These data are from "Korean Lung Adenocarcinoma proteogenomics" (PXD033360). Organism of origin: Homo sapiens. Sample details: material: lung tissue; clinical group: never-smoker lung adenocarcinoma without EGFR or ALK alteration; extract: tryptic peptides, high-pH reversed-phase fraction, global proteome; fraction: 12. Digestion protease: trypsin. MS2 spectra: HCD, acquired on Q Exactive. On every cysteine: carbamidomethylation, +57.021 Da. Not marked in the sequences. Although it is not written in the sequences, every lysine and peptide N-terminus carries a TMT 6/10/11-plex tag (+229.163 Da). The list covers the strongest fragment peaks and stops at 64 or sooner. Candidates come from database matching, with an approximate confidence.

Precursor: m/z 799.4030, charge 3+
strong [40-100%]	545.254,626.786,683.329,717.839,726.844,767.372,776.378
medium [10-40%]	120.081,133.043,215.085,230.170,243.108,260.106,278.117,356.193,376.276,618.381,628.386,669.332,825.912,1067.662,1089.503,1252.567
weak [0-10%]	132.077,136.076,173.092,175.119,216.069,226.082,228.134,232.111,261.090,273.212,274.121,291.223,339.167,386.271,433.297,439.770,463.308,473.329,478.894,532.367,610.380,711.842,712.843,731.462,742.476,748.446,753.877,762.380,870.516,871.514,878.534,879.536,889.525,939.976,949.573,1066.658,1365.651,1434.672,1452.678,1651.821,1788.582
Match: RMPCAEDYLSVVLNQLCV 0.90
Modifications: only the fixed ones | Formula: C100[13C]4H171N26[15N]O31S3 | Calculated mass: 2395.1901 Da | Error: -1.2 ppm | Cleavages seen: 8 of 17 | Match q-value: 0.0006 | Protein match: Albumin (ALB, P02768) | Location: 469-486 | Organism: Homo sapiens | Precursor neutral mass: 2395.187 Da | Residues the ladder does not order: M2-D7, L13-L16, C17-V18
Fragment matches:
| m/z | ion |
|---|---|
| 278.117 | y2 |
| 386.271 | b1 |
| 1089.503 | b7 |
| 545.254 | b7^2+ |
| 1252.567 | b8 |
| 626.786 | b8^2+ |
| 1365.651 | b9 |
| 683.329 | b9^2+ |
| 1452.678 | b10 |
| 726.844 | b10^2+ |
| 776.378 | b11^2+ |
| 825.912 | b12^2+ |
| 260.106 | y2-18 |
| 1434.672 | b10-18 |
| 717.839 | b10-18^2+ |
| 767.372 | b11-18^2+ |
| 228.134 | internal-LN |
| 243.108 | internal-NQ |
| 274.121 | internal-LC |
| 356.193 | internal-LNQ |
| 133.043 | Imm-C(cam) |
| 136.076 | Imm-Y |
| 230.170 | intact tag |